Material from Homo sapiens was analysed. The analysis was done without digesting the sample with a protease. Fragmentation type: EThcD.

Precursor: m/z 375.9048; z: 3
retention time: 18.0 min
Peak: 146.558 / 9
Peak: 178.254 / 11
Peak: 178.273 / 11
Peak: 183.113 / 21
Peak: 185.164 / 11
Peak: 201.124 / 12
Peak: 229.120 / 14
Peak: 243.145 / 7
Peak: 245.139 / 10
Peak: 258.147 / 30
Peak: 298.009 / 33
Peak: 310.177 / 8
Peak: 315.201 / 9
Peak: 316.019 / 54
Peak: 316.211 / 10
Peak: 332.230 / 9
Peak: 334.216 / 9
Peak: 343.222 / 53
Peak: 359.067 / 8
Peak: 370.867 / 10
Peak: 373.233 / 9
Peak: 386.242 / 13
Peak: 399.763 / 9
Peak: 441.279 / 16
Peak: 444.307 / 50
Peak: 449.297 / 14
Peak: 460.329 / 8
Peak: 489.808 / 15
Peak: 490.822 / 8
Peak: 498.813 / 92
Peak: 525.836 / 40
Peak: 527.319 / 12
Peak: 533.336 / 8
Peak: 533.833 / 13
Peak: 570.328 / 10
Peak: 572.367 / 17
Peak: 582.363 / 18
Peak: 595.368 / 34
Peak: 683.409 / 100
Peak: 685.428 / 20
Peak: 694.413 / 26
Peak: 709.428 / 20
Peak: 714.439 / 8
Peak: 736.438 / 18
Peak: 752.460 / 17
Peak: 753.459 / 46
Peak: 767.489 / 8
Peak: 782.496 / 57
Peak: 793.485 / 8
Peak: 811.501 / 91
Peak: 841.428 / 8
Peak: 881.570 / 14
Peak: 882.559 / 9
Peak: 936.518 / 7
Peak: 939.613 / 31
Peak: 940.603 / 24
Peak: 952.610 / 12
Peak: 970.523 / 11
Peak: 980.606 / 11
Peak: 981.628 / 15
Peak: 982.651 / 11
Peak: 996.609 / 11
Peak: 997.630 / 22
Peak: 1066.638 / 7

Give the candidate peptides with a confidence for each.
* EVVIPQKKGK 99%

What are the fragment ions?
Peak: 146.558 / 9 ?
Peak: 178.254 / 11 ?
Peak: 178.273 / 11 ?
Peak: 183.113 / 21 ?
Peak: 185.164 / 11 ?
Peak: 201.124 / 12 a(2)
Peak: 229.120 / 14 b(2)
Peak: 243.145 / 7 ?
Peak: 245.139 / 10 c(2)-H
Peak: 258.147 / 30 ?
Peak: 298.009 / 33 ?
Peak: 310.177 / 8 b(3)-H2O
Peak: 315.201 / 9 y(3)-NH3
Peak: 316.019 / 54 ?
Peak: 316.211 / 10 z(3)
Peak: 332.230 / 9 y(3)
Peak: 334.216 / 9 ?
Peak: 343.222 / 53 y(6)²⁺
Peak: 359.067 / 8 ?
Peak: 370.867 / 10 ?
Peak: 373.233 / 9 ?
Peak: 386.242 / 13 ?
Peak: 399.763 / 9 y(7)²⁺
Peak: 441.279 / 16 b(4)
Peak: 444.307 / 50 z(4)
Peak: 449.297 / 14 y(8)²⁺
Peak: 460.329 / 8 y(4)
Peak: 489.808 / 15 ?
Peak: 490.822 / 8 z(9)²⁺
Peak: 498.813 / 92 c(9)²⁺
Peak: 525.836 / 40 ?
Peak: 527.319 / 12 ?
Peak: 533.336 / 8 ?
Peak: 533.833 / 13 ?
Peak: 570.328 / 10 ?
Peak: 572.367 / 17 z(5)
Peak: 582.363 / 18 ?
Peak: 595.368 / 34 ?
Peak: 683.409 / 100 c(6)
Peak: 685.428 / 20 y(6)
Peak: 694.413 / 26 ?
Peak: 709.428 / 20 ?
Peak: 714.439 / 8 ?
Peak: 736.438 / 18 ?
Peak: 752.460 / 17 ?
Peak: 753.459 / 46 ?
Peak: 767.489 / 8 ?
Peak: 782.496 / 57 z(7)
Peak: 793.485 / 8 ?
Peak: 811.501 / 91 c(7)
Peak: 841.428 / 8 ?
Peak: 881.570 / 14 z(8)
Peak: 882.559 / 9 ?
Peak: 936.518 / 7 ?
Peak: 939.613 / 31 c(8)
Peak: 940.603 / 24 ?
Peak: 952.610 / 12 ?
Peak: 970.523 / 11 ?
Peak: 980.606 / 11 ?
Peak: 981.628 / 15 ?
Peak: 982.651 / 11 ?
Peak: 996.609 / 11 c(9)
Peak: 997.630 / 22 ?
Peak: 1066.638 / 7 ?

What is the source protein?
Nucleolin (NCL, P19338), residues 45 to 54.

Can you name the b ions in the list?
b2 and b4.

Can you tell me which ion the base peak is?
m/z 683.409 is identified as c(6), representing the first 6 residues (EVVIPQ), charge 1+.